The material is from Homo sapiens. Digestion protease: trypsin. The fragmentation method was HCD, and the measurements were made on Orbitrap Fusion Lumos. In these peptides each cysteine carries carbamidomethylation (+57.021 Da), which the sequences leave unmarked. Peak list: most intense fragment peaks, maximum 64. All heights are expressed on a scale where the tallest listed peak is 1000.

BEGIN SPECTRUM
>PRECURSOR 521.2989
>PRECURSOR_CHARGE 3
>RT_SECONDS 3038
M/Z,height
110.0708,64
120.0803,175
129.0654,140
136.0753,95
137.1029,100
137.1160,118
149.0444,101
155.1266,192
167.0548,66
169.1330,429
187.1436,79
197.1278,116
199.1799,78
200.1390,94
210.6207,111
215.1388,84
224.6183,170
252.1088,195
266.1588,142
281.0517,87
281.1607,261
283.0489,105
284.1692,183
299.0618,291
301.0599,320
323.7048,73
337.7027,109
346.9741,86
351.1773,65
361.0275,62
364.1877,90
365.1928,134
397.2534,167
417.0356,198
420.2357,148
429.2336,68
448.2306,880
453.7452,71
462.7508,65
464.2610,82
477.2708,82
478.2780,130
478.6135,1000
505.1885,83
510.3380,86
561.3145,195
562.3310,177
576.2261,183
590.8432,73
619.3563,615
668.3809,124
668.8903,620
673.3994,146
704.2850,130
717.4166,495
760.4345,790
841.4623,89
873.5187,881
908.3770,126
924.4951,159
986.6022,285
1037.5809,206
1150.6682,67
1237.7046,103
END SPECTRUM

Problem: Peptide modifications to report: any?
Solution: Yes. On the peptide: a heavy SILAC label on K15.

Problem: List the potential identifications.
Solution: GAPVGGHILSYLLEK[Label:13C(6)15N(2)] [confident, 99%]

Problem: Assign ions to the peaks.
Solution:
110.0708: imm. H
129.0654: b2+
136.0753: imm. Y
137.1160: y1-H2O+
155.1266: y1+
169.1330: PV-CO internal
197.1278: PV internal
252.1088: GGH internal
266.1588: y2-H2O+
284.1692: y2+
351.1773: VGGH internal
364.1877: LSY internal
365.1928: GGHI internal
397.2534: y3+
448.2306: PVGGH internal
477.2708: ILSY internal
478.6135: y13+++
510.3380: y4+
561.3145: PVGGHI internal
562.3310: y9++
590.8432: y10++
619.3563: y11++
668.8903: y12++
673.3994: y5+
717.4166: y13++
760.4345: y6+
873.5187: y7+
986.6022: y8+
1237.7046: y11+